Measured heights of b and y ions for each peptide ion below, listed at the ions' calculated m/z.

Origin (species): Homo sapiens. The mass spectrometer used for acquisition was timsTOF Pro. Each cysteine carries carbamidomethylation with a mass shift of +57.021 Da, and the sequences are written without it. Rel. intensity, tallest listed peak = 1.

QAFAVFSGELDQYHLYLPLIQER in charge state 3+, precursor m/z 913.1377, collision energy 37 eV
347.171 [0.87] = b3
418.208 [0.86] = b4
517.277 [0.64] = b5
545.304 [0.41] = y4
641.369 [0.99] = y10^2+
658.388 [0.68] = y5
751.377 [0.73] = b7
755.441 [0.79] = y6
786.930 [0.79] = y12^2+
797.370 [0.63] = b14^2+
844.444 [0.68] = y13^2+
868.525 [0.52] = y7
900.986 [0.42] = y14^2+
937.441 [0.60] = b9
965.507 [0.25] = y15^2+
994.018 [1.00] = y16^2+
1031.588 [0.44] = y8
1037.534 [0.86] = y17^2+
1111.068 [0.96] = y18^2+
1269.655 [0.52] = y21^2+
1305.174 [0.08] = y22^2+

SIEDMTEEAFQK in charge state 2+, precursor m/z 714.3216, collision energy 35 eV
330.166 [0.34] = b3
422.240 [0.76] = y3
445.193 [0.26] = b4
493.277 [0.51] = y4
622.320 [0.35] = y5
751.362 [0.71] = y6
852.410 [1.00] = y7
935.366 [0.48] = b8
983.450 [0.70] = y8
1006.403 [0.48] = b9
1098.477 [0.57] = y9
1227.520 [0.36] = y10

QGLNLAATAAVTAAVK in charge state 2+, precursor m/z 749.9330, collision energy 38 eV
299.171 [0.47] = b3
388.255 [0.76] = y4
413.214 [0.38] = b4
489.303 [0.68] = y5
588.372 [0.42] = y6
659.409 [0.50] = y7
668.373 [1.00] = b7
730.446 [0.39] = y8
831.493 [0.87] = y9
902.531 [0.66] = y10
911.495 [0.50] = b10
973.568 [0.22] = y11
1086.652 [0.56] = y12
1182.648 [0.56] = b13
1200.695 [0.86] = y13
1313.779 [0.40] = y14

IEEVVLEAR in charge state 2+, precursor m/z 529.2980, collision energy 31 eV
243.134 [0.72] = b2
246.156 [0.60] = y2
375.199 [0.42] = y3
471.245 [0.57] = b4
488.283 [0.98] = y4
570.313 [0.61] = b5
587.351 [0.85] = y5
686.420 [0.47] = y6
815.462 [0.57] = y7
944.505 [1.00] = y8

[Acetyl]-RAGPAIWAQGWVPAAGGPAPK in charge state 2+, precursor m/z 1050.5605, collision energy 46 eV
244.166 [0.56] = y2
315.203 [0.56] = y3
794.431 [0.37] = b7
865.468 [0.50] = b8
1050.548 [0.93] = b10
1050.573 [1.00] = y11
1107.595 [0.47] = y12

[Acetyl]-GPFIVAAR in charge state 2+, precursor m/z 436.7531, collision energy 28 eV
416.262 [0.68] = y4
457.245 [0.32] = b4
529.346 [0.55] = y5
676.414 [1.00] = y6
698.387 [0.53] = b7

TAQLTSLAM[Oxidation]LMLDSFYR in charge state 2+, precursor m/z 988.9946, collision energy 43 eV
301.151 [1.00] = b3
414.235 [0.36] = b4
515.282 [0.48] = b5
602.314 [0.71] = b6
687.310 [0.75] = y5
715.398 [0.51] = b7
800.394 [0.41] = y6
933.471 [0.25] = b9
1177.596 [0.42] = b11
1191.554 [0.67] = y9
1462.707 [0.43] = y12

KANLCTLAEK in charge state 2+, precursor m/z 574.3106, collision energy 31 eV
427.266 [0.62] = b4
460.277 [0.64] = y4
561.324 [0.38] = y5
587.297 [0.33] = b5
688.345 [0.82] = b6
721.355 [0.29] = y6
801.429 [1.00] = b7
834.439 [0.39] = y7
872.466 [0.54] = b8
948.482 [0.38] = y8
1001.508 [0.64] = b9
1019.519 [0.29] = y9

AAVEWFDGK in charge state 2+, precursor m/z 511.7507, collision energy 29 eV
319.161 [0.47] = y3
371.193 [0.40] = b4
466.230 [0.50] = y4
557.272 [0.23] = b5
652.309 [0.40] = y5
781.352 [0.49] = y6
880.420 [1.00] = y7
951.457 [0.27] = y8

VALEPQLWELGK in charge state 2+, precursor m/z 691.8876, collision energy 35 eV
317.218 [0.74] = y3
446.261 [0.76] = y4
632.340 [0.97] = y5
745.424 [1.00] = y6
751.435 [0.77] = b7
970.536 [0.90] = y8
1212.662 [0.55] = y10